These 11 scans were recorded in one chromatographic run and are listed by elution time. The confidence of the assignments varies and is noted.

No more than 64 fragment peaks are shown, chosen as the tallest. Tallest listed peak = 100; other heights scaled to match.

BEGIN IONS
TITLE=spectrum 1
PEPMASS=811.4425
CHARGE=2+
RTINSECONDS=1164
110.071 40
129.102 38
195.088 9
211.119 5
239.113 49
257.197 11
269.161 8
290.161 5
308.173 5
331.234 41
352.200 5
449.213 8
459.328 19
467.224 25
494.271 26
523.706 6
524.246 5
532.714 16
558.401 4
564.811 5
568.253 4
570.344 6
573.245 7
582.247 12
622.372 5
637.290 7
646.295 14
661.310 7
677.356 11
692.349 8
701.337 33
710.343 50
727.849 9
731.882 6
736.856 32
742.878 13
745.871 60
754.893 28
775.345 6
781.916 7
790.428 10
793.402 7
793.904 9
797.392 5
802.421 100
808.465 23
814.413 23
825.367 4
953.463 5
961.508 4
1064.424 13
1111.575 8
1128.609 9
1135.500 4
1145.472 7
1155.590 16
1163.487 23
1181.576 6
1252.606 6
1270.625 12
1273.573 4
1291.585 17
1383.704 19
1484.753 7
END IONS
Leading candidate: RAVSREDSVKPGAHL [0.90]
Formula: C68H116N24O22
Fragment matches: 110.071 imm(H); 211.119 b2-NH3; 269.161 y2; 494.271 y5; 564.811 b10²⁺; 570.344 b5; 622.372 y6; 677.356 b13²⁺; 797.392 b7-NH3; 808.465 y8; 814.413 b7; 1111.575 b10-NH3; 1128.609 b10

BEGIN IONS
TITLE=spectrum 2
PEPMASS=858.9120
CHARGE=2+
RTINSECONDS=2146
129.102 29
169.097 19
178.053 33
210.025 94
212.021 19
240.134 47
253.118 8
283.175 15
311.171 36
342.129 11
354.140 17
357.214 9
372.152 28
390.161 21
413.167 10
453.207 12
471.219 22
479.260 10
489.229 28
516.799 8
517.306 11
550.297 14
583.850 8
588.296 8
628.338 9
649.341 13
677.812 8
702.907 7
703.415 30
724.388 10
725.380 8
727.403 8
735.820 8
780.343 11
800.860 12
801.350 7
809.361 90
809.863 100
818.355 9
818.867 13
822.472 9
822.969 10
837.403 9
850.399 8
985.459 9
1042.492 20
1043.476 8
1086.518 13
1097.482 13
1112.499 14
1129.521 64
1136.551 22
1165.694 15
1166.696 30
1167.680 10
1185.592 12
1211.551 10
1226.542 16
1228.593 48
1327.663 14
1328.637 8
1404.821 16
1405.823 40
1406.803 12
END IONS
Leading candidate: SSGSAVVSGGSR[Deamidated]RSTSSF [0.30]; alternatively SSGSAVVSGGSRR[Deamidated]STSSF [0.10]
Positional isomers that this scan does not fully resolve.
Fragment matches under the best match: 253.118 y2; 357.214 int SAVV; 372.152 b5-H2O; 390.161 b5; 471.219 b6-H2O; 489.229 b6; 588.296 b7; 850.399 precursor-NH3²⁺; 985.459 y9; 1042.492 y10; 1112.499 y11-NH3; 1129.521 y11; 1211.551 y12-NH3; 1228.593 y12; 1327.663 y13

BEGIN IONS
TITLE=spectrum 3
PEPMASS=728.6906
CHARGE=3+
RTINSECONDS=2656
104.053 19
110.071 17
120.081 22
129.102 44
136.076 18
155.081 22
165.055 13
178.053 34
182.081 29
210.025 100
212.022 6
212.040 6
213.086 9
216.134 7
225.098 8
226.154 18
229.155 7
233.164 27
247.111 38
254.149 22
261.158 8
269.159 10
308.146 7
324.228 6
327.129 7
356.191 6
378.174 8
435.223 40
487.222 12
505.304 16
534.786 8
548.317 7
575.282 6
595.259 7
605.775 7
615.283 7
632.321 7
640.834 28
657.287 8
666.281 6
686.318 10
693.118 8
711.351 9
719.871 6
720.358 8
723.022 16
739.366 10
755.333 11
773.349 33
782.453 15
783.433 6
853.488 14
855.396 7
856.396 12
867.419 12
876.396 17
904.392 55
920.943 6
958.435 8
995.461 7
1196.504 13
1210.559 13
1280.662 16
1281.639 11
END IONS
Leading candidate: RNTDQASMPDNTAAQKVSHL [0.90]
Formula: C88H146N30O33S
Fragment matches: 104.053 imm(M); 110.071 imm(H); 269.159 y2; 308.146 b5²⁺; 327.129 int PDN; 356.191 y3; 378.174 b7-H2O²⁺; 487.222 b4; 534.786 y10²⁺; 615.283 b5; 632.321 y12-NH3²⁺; 640.834 y12²⁺; 657.287 b12-H2O²⁺; 666.281 b12²⁺; 686.318 b6; 755.333 b7-H2O; 773.349 b7; 782.453 y7; 853.488 y8; 856.396 b16-H2O²⁺; 876.396 a8; 904.392 b8; 958.435 b18²⁺; 1280.662 y12

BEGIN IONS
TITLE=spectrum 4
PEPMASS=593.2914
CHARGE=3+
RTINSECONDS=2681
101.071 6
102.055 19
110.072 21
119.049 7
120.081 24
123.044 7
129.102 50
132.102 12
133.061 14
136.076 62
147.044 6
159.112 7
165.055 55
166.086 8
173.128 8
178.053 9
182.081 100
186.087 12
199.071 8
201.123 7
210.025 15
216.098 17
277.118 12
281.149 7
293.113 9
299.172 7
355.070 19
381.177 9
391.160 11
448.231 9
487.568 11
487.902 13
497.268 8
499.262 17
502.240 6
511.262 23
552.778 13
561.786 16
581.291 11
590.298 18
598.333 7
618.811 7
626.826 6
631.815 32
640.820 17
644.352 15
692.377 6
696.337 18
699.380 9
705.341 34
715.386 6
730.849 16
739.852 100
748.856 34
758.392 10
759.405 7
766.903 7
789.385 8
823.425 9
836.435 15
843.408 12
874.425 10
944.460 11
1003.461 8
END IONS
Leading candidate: RGGLDVTHGQTGTESVY via the M+1 peak [0.99]
Formula: C74H117N23O28
Fragment matches: 101.071 imm(Q); 102.055 imm(E); 110.072 imm(H); 136.076 imm(Y); 173.128 int VT-CO; 182.081 y1; 186.087 int GQ; 201.123 int VT; 281.149 y2; 499.262 b5; 511.262 b10²⁺; 552.778 b11-H2O²⁺; 561.786 b11²⁺; 581.291 b12-H2O²⁺; 590.298 b12²⁺; 598.333 b6; 631.815 b13-H2O²⁺; 640.820 b13²⁺; 696.337 b14-H2O²⁺; 699.380 b7; 705.341 b14²⁺; 739.852 b15-H2O²⁺; 748.856 b15²⁺; 789.385 b16-H2O²⁺; 836.435 b8

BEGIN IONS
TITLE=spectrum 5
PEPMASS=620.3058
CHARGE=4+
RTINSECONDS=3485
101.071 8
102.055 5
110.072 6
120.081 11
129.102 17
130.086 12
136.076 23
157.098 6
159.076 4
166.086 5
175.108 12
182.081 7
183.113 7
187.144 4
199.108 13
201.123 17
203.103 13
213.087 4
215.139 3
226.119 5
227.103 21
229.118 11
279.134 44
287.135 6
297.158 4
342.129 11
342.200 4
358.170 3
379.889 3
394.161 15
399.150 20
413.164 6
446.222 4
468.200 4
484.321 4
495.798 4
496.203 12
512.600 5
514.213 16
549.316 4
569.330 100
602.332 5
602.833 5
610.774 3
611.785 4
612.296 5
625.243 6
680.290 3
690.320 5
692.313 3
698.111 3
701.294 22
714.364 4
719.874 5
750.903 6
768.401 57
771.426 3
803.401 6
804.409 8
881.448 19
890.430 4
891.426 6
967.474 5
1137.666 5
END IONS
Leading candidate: TTPEDATPEPGEDPRVTRAKYF via the M+1 peak [0.90]
Formula: C108H165N29O38
Fragment matches: 102.055 imm(E); 120.081 imm(F); 136.076 imm(Y); 166.086 y1; 175.108 a2; 203.103 b2; 342.129 int PED; 379.889 y9³⁺; 399.150 int PGED; 413.164 int PEDA; 496.203 int PGEDP; 512.600 y13³⁺; 514.213 int PEDAT; 569.330 y9²⁺; 625.243 int PEPGED; 719.874 y12²⁺; 768.401 y13²⁺; 881.448 y15²⁺

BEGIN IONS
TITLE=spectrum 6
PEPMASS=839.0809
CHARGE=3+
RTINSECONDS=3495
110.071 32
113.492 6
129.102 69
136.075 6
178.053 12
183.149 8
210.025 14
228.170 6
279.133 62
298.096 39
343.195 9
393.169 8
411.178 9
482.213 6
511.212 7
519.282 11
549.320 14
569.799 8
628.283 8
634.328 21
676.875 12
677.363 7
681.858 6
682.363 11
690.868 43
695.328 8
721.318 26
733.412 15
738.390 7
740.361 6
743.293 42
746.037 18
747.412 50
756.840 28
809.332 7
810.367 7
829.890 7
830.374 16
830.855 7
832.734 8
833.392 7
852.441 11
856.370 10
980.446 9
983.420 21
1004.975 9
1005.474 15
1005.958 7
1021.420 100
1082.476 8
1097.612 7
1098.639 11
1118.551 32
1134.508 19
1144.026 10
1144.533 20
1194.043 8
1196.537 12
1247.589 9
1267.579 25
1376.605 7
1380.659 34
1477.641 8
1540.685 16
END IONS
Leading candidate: KVDLVC[Carbamidomethyl]HGKTEIIPDRDGSDPY via the M+1 peak [0.99]
Formula: C108H172N30O37S
Fragment matches: 110.071 imm(H); 136.075 imm(Y); 228.170 b2; 279.133 y2; 298.096 int C[Carbamidomethyl]H; 343.195 b3; 511.212 y9²⁺; 519.282 b9²⁺; 569.799 b10²⁺; 634.328 b11²⁺; 681.858 b12-H2O²⁺; 682.363 b12-NH3²⁺; 690.868 b12²⁺; 747.412 b13²⁺; 809.332 y7; 832.734 precursor-H2O³⁺; 852.441 b7; 980.446 y17²⁺; 1021.420 y9; 1118.551 b20²⁺; 1134.508 y10; 1144.026 y20²⁺; 1144.533 y20²⁺ isotope; 1247.589 y11; 1376.605 y12

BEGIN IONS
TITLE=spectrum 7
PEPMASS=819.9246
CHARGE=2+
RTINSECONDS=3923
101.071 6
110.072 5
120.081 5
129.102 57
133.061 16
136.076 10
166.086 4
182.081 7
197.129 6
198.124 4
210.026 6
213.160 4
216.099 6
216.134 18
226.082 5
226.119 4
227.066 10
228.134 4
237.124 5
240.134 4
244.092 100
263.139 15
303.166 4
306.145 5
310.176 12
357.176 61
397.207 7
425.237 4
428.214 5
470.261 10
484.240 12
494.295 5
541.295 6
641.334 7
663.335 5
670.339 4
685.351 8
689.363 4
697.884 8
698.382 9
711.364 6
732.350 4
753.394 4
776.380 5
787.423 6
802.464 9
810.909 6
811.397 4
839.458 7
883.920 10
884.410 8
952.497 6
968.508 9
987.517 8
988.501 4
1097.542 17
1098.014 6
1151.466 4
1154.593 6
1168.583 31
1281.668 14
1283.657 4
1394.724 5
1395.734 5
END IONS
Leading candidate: DQLLAEEKNISSKY via the M+1 peak [0.99]
Formula: C71H116N18O26
Fragment matches: 101.071 imm(Q); 136.076 imm(Y); 182.081 y1; 198.124 int SK-H2O; 216.099 a2; 216.134 int SK; 226.082 b2-H2O; 227.066 b2-NH3; 228.134 int NI; 244.092 b2; 303.166 int SSK; 310.176 y2; 357.176 b3; 397.207 y3; 470.261 b4; 484.240 y4; 541.295 b5; 641.334 y11²⁺; 670.339 b6; 689.363 y12-NH3²⁺; 697.884 y12²⁺; 698.382 y12²⁺ isotope; 711.364 y6; 753.394 y13-NH3²⁺; 810.909 precursor-NH3²⁺; 839.458 y7; 968.508 y8; 1097.542 y9; 1154.593 b10; 1168.583 y10; 1281.668 y11

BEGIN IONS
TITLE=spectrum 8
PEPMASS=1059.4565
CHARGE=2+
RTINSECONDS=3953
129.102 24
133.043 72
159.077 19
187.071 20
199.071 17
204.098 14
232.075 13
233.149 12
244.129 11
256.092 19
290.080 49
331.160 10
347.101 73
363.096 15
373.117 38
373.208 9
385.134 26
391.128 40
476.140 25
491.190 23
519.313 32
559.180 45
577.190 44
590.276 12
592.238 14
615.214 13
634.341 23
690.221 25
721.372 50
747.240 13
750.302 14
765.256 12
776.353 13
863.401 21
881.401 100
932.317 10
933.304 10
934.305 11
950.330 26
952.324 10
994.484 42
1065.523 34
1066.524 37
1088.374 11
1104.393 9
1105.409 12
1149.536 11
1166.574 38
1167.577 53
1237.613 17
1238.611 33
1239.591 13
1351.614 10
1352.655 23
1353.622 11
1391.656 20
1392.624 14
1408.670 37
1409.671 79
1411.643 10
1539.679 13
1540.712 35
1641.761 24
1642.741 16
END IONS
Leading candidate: DAC[Carbamidomethyl]ETMGNATAIC[Carbamidomethyl]SDKTGTL via the M+2 peak [0.99]
Formula: C82H138N24O35S3
Fragment matches: 133.043 imm(C(cam)); 159.077 a2; 187.071 b2; 232.075 int AC[Carbamidomethyl]; 233.149 y2; 244.129 int DK; 290.080 int C[Carbamidomethyl]E; 331.160 int SDK; 347.101 b3; 363.096 int C[Carbamidomethyl]SD; 373.117 int C[Carbamidomethyl]ET-H2O; 373.208 y4-H2O; 391.128 int C[Carbamidomethyl]ET; 476.140 b4; 491.190 int C[Carbamidomethyl]SDK; 519.313 y5; 559.180 b5-H2O; 577.190 b5; 634.341 y6; 690.221 b6-H2O; 721.372 y7; 747.240 b7-H2O; 765.256 b7; 863.401 y8-H2O; 881.401 y8; 932.317 b9-H2O; 933.304 b9-NH3; 934.305 b9-NH3 isotope; 950.330 b9; 994.484 y9; 1065.523 y10; 1066.524 y10 isotope; 1149.536 y11-NH3; 1166.574 y11; 1167.577 y11 isotope; 1237.613 y12; 1238.611 y12 isotope; 1391.656 y14-NH3; 1408.670 y14; 1409.671 y14 isotope

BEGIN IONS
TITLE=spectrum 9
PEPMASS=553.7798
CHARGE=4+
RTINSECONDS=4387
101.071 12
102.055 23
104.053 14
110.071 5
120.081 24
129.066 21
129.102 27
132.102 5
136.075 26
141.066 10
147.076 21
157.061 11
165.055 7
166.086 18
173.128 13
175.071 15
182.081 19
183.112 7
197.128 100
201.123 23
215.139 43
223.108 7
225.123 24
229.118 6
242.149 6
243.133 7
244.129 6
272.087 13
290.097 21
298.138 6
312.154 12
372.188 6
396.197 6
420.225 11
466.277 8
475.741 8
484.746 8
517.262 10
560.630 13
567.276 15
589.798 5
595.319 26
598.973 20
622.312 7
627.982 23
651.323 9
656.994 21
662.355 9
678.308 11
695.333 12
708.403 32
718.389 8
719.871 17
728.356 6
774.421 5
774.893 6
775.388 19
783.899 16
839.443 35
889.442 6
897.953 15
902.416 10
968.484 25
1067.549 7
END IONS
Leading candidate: ELSSDLQDKQVEMLERKY via the M+1 peak [0.99]
Formula: C94H155N25O34S
Fragment matches: 101.071 imm(Q); 102.055 a1; 104.053 imm(M); 136.075 imm(Y); 147.076 y2-NH3²⁺; 157.061 int SS-H2O; 173.128 int LS-CO; 175.071 int SS; 182.081 y1; 183.112 int LS-H2O; 201.123 int LS; 215.139 a2; 225.123 b2-H2O; 229.118 int DL; 242.149 int LQ; 243.133 b2; 244.129 int DK; 272.087 int SSD-H2O; 290.097 int SSD; 312.154 b3-H2O; 372.188 int QDK; 420.225 y6²⁺; 466.277 y3; 475.741 y7-H2O²⁺; 484.746 y7²⁺; 560.630 y13³⁺; 589.798 y9-NH3²⁺; 595.319 y4; 598.973 y14³⁺; 622.312 b11²⁺; 627.982 y15³⁺; 656.994 y16³⁺; 662.355 y10²⁺; 708.403 y5; 719.871 y11²⁺; 774.893 y12-H2O²⁺; 775.388 y12-NH3²⁺; 783.899 y12²⁺; 839.443 y6; 889.442 y14-NH3²⁺; 897.953 y14²⁺; 968.484 y7; 1067.549 y8

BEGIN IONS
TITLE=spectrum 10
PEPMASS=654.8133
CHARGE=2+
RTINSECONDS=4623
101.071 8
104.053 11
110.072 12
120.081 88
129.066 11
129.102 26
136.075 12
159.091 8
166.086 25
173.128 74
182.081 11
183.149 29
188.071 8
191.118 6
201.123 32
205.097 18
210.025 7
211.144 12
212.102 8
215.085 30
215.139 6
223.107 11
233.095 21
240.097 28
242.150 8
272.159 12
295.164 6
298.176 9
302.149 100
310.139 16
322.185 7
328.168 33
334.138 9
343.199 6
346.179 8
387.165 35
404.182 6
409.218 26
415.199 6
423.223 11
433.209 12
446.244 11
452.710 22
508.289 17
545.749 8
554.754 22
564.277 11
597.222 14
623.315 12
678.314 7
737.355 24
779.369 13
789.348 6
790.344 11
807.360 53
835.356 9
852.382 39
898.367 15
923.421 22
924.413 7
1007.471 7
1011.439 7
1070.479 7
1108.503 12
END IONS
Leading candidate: SLPLSEHNEPW [0.99]
Formula: C59H85N15O19
Fragment matches: 110.072 imm(H); 159.091 imm(W); 173.128 a2; 201.123 b2; 205.097 y1; 298.176 b3; 302.149 y2; 545.749 y9-H2O²⁺; 554.754 y9²⁺; 564.277 int PLSEH; 678.314 int PLSEHN; 898.367 y7; 1007.471 b9; 1011.439 y8; 1108.503 y9

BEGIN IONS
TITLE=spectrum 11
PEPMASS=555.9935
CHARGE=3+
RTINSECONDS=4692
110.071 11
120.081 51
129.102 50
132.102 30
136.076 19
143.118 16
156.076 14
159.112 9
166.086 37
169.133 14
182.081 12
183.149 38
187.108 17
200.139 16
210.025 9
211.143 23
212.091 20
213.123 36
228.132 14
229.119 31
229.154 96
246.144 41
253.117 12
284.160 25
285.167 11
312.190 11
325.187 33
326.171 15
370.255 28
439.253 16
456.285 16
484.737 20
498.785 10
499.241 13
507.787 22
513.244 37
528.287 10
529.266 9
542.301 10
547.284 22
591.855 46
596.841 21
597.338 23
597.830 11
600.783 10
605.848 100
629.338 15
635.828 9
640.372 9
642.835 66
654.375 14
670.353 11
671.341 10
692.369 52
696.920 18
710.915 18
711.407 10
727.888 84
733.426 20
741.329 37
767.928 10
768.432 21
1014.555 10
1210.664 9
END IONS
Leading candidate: RVTGTNKGISPVPINL [0.90]
Formula: C73H128N22O22
Fragment matches: 120.081 b2-NH3²⁺; 132.102 y1; 228.132 y2-H2O; 229.119 y2-NH3; 246.144 y2; 284.160 int SPV; 325.187 int PIN; 439.253 y4-NH3; 456.285 y4; 498.785 b10-H2O²⁺; 507.787 b10²⁺; 596.841 b12-H2O²⁺; 597.338 b12-NH3²⁺; 605.848 b12²⁺; 629.338 b6; 654.375 b13²⁺; 710.915 b14²⁺

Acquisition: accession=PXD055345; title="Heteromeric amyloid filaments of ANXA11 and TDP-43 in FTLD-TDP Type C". Sampled organism(s): Homo sapiens. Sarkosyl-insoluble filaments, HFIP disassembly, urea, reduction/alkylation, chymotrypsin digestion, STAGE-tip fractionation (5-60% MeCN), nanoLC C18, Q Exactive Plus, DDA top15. The sample: material: prefrontal cortex, sarkosyl-insoluble filament extract; clinical group: FTLD-TDP type C; extract: sarkosyl-insoluble, chymotrypsin digest; fraction: 2. Digestion of the proteins employed chymotrypsin. The measurements used Q Exactive Plus as the mass spectrometer and HCD for fragmentation.